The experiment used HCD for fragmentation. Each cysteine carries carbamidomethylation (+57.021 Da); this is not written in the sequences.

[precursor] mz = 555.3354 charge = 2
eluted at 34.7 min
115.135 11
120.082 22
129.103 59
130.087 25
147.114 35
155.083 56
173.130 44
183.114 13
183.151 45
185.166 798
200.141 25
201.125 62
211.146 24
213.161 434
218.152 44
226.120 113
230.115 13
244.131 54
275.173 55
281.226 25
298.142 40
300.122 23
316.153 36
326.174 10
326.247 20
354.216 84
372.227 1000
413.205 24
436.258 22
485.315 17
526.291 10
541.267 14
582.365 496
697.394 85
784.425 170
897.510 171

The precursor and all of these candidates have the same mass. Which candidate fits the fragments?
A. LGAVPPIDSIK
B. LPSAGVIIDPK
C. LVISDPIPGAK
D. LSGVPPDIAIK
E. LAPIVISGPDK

The peptide is LVISDPIPGAK (C). The b and y ions that match come to 1 for A, 2 for B, 11 for C, 2 for D and 1 for E.

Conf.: 0.99
Matched peaks: 129.103 is y1-H2O | 130.087 is y1-NH3 | 147.114 is y1 | 155.083 is int PG | 183.151 is int PI-CO | 185.166 is a2 | 200.141 is y2-H2O | 201.125 is y2-NH3 | 211.146 is int PI | 213.161 is b2 | 218.152 is y2 | 226.120 is int PGA | 275.173 is y3 | 298.142 is int ISD-H2O | 300.122 is int SDP | 316.153 is int ISD | 326.174 is int DPI | 326.247 is b3 | 354.216 is y4-H2O | 372.227 is y4 | 413.205 is int ISDP | 436.258 is int PIPGA | 485.315 is y5 | 582.365 is y6 | 697.394 is y7 | 784.425 is y8 | 897.510 is y9